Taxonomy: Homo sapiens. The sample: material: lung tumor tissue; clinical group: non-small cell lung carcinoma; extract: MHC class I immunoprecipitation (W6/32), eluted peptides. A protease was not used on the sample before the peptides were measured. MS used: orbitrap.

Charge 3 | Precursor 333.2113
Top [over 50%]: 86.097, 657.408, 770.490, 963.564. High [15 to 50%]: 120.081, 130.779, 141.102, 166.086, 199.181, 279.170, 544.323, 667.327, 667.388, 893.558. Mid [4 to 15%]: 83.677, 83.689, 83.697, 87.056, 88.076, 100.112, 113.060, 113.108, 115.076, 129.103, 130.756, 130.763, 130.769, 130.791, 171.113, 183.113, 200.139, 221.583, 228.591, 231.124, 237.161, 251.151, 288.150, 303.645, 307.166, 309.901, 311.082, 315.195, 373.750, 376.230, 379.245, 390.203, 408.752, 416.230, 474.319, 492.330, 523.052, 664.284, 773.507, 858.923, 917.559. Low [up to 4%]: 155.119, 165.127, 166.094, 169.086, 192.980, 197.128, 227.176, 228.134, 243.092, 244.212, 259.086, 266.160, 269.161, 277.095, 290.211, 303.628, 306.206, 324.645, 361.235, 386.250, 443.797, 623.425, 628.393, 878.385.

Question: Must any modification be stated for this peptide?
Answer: No.

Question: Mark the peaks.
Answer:
m/z 86.097: Imm-L/I
m/z 87.056: a1
m/z 120.081: Imm-F
m/z 166.086: y1
m/z 199.181: int(LL-CO)
m/z 200.139: a2
m/z 227.176: int(LL)
m/z 228.134: b2
m/z 251.151: int(HL)
m/z 266.160: int(KH)
m/z 279.170: y2
m/z 379.245: int(LKH)
m/z 416.230: y3
m/z 492.330: int(LLKH)
m/z 544.323: y4
m/z 657.408: y5
m/z 770.490: y6

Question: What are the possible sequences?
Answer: NLLLKHLF, 99%

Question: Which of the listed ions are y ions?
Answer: y1, y2, y3, y4, y5 and y6.

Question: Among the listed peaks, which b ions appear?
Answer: b2.

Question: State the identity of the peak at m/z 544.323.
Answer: The annotation at m/z 544.323 is y4, which stands for the last 4 residues (KHLF), charge 1+.

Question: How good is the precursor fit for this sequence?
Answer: Referenced to the computed m/z of 333.2113, the error is 0.0 ppm.